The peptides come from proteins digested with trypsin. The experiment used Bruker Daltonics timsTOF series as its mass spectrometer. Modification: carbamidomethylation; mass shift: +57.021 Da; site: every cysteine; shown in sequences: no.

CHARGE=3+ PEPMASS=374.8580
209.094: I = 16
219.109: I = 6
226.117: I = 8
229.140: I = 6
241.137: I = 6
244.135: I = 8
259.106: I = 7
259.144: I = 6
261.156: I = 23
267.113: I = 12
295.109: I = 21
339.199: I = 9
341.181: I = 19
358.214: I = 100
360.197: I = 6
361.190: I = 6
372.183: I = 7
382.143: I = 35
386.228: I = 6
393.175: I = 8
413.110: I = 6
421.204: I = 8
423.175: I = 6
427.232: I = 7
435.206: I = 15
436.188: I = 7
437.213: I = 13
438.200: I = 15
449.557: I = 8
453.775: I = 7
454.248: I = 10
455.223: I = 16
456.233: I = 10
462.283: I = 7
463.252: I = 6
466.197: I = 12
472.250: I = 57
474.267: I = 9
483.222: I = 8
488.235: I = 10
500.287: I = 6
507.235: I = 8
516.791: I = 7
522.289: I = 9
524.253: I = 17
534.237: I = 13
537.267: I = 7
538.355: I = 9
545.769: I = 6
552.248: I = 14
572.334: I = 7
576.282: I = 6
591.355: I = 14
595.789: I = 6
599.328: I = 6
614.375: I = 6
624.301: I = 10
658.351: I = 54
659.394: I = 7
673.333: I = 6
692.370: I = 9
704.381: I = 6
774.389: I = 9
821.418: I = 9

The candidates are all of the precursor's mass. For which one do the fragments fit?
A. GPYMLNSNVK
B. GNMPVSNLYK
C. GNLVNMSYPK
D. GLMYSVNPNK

Answer: D

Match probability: 99%
Fragment ions:
261.156 → y(2)+
341.181 → y(3)-NH3+
358.214 → y(3)+
382.143 → int. MYS
455.223 → y(4)-NH3+
472.250 → y(4)+
524.253 → a(5)+
534.237 → b(5)-H2O+
552.248 → b(5)+
658.351 → y(6)+
821.418 → y(7)+